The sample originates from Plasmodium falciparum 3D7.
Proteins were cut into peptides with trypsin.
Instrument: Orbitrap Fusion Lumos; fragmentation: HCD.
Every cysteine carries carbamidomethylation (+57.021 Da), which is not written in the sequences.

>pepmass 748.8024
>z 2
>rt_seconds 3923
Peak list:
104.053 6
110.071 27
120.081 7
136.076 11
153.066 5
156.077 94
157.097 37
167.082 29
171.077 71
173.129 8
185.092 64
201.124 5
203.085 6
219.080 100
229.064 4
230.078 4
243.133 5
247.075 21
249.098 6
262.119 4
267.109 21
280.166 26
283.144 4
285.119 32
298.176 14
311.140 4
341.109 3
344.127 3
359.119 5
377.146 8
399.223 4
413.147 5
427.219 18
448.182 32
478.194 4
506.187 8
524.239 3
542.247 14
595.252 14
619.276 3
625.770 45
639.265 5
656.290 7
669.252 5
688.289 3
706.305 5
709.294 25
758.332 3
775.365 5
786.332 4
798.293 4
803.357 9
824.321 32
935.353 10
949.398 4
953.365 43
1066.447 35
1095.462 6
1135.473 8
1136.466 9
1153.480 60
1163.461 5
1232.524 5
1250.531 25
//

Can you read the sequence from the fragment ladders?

Taking the precursor at m/z 748.8024 with its charge of 2+, we get a neutral mass of 1495.590 Da.

The y ions, taken from the C-terminus, build up from water plus a proton (19.018):
y1 156.077: +137.059 = H
y2 285.119: +129.042 = E
y3 448.182: +163.063 = Y
y4 595.252: +147.070 = F
y5 709.294: +114.042 = N
y6 824.321: +115.027 = D
y7 953.365: +129.044 = E
y8 1066.447: +113.082 = L/I
y9 1153.480: +87.033 = S
y10 1250.531: +97.051 = P
Spacing between the final y ion and MH+: 246.07 = maybe D + M; order not shown

b ladder, read from the N-terminal end, beginning with a proton (1.007):
b2 247.075: +246.068 = maybe D + M; order not shown
b3 344.127: +97.052 = P

That gives [gap 246.068]PSLEDNFYEH; these steps do not settle the rest. L = Leu or Ile.

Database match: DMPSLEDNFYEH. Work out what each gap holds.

DM accounts for the 246.068 gap (calc. 246.067).
Total: 1495.593 Da calculated, 1495.590 Da from the precursor.

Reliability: very strong, 99%
Fragment ions: 104.053: imm. M; 110.071: imm. H; 120.081: imm. F; 136.076: imm. Y; 156.077: y1; 157.097: int PS-CO; 167.082: int PS-H2O; 173.129: int SL-CO; 185.092: int PS; 201.124: int SL; 219.080: a2; 229.064: b2-H2O; 230.078: int DN; 243.133: int LE; 247.075: b2; 262.119: int NF; 267.109: y2-H2O; 280.166: int PSL-H2O; 283.144: int FY-CO; 285.119: y2; 298.176: int PSL; 311.140: int FY; 341.109: int EDN-H2O; 344.127: b3; 359.119: int EDN; 377.146: int DNF; 413.147: b4-H2O; 427.219: int PSLE; 448.182: y3; 506.187: int EDNF; 542.247: int PSLED; 595.252: y4; 625.770: y10++; 656.290: int PSLEDN; 709.294: y5; 824.321: y6; 935.353: y7-H2O; 953.365: y7; 1066.447: y8; 1135.473: y9-H2O; 1153.480: y9; 1232.524: y10-H2O; 1250.531: y10